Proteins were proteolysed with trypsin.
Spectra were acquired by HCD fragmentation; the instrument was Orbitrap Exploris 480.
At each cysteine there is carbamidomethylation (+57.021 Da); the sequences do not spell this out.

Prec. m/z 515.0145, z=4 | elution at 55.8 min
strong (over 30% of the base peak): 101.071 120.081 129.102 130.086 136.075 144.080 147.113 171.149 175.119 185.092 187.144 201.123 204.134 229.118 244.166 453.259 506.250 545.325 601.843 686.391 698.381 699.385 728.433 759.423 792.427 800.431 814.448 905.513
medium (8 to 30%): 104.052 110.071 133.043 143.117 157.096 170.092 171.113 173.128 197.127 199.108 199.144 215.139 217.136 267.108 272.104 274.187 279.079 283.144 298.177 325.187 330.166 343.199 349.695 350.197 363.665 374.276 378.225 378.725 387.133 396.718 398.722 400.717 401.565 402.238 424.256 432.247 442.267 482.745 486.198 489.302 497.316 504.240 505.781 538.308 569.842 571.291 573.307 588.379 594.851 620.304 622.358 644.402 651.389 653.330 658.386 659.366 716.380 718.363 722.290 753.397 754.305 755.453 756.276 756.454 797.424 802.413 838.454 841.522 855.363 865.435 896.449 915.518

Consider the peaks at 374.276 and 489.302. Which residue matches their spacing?
gap=115.026; residue=aspartate (D); residue mass=115.027

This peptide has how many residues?
Length: 18 residues.

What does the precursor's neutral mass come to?
2056.029 Da; that is (m/z − 1.00728) times 4.

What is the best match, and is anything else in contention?
VVEHECTPSILGM[Oxidation]VDKVK - confident

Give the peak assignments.
y1-H2O: 129.102
a2: 171.149
y7: 792.427
y1: 147.113
y11 2+: 601.843
y8: 905.513
y7-CH4SO: 728.433
y8 2+: 453.259
y1-NH3: 130.086
int(VDKV): 442.267
b2: 199.144
y11 3+: 401.565
imm(H): 110.071
b7: 855.363
y7 2+: 396.718
y17 3+: 653.330
y4: 489.302
int(PSI): 298.177
y15 2+: 865.435
imm(M): 104.052
imm(C(cam)): 133.043
int(VDK): 343.199
y3: 374.276
y11-CH4SO 2+: 569.842
y16 3+: 620.304

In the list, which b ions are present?
b2 and b7.

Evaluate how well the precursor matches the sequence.
Calculated m/z 515.0156 implies an error of -2.1 ppm.

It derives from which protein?
Large ribosomal subunit protein uL30 (rpmD, A0A139L2S0, Bacteroides intestinalis), residues 45 to 62.

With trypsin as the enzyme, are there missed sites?
Uncut after K16; total 1.